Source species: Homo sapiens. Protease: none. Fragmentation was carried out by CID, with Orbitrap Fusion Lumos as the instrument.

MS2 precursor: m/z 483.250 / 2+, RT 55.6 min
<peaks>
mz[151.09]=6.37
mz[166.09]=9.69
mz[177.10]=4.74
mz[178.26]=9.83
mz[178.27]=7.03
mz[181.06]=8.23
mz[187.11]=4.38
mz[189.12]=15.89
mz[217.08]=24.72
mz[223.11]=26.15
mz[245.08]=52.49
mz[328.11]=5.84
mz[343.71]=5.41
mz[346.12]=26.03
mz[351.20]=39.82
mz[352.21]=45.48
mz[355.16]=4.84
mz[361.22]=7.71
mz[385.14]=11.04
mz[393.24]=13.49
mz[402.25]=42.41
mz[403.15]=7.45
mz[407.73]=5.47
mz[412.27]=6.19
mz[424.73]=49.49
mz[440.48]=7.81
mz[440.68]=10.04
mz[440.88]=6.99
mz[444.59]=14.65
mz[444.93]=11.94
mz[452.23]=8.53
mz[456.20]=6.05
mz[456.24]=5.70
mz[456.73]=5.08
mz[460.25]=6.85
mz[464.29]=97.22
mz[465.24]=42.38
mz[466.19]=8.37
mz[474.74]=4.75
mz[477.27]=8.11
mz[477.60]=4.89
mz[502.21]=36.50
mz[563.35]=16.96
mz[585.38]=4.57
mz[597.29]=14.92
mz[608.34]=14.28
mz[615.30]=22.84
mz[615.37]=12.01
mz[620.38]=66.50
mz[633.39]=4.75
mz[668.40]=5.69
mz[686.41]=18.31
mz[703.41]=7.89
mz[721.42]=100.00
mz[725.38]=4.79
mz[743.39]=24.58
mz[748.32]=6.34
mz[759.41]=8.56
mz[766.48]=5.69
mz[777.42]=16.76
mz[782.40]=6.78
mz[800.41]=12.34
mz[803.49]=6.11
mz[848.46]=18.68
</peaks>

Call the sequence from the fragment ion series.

The precursor is at m/z 483.250, its charge is 2+, and its neutral mass is 964.485 Da.

y series, C-terminal end first, starting from the mass of water plus a proton (19.018):
y1 166.09: +147.07 = F
y2 223.11: +57.02 = G
y3 351.20: +128.09 = K
y4 464.29: +113.09 = L/I
y5 563.35: +99.06 = V
y6 620.38: +57.03 = G
y7 721.42: +101.04 = T
Final y -> MH+: 244.07 = a gap (could be D + E, or M(+15.99) + P, in either order)

Beginning at a proton (1.007), read the b ions from the N-terminus:
b2 245.08: +244.07 = a gap (could be D + E, or M(+15.99) + P, in either order)
b3 346.12: +101.04 = T
b4 403.15: +57.03 = G
b5 502.21: +99.06 = V
b6 615.30: +113.09 = L/I
b7 743.39: +128.09 = K
b8 800.41: +57.02 = G
Whole peptide (MH+, less water) minus the last b ion: 147.07 = F

Combined: <244.07>TGVLKGF. These steps give only the mass of each gap. Mass does not tell L from I, so L stands for either.

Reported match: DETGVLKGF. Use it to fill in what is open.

244.07 = DE (calculated 244.070)
Its calculated mass is 964.487 Da, and the precursor gives 964.485.

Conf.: very strong
Matched peaks: {"y7": 721.42, "y4": 464.29, "y6": 620.38, "b2": 245.08, "y7-H2O++": 352.21, "y3": 351.20, "b5": 502.21, "y2": 223.11, "b3": 346.12, "a2": 217.08, "b7": 743.39, "b6": 615.30, "y5": 563.35, "b6-H2O": 597.29, "b8": 800.41, "b4-H2O": 385.14, "y1": 166.09, "y7-H2O": 703.41, "y7++": 361.22, "b4": 403.15, "b8-H2O": 782.40, "b3-H2O": 328.11, "b7-H2O": 725.38}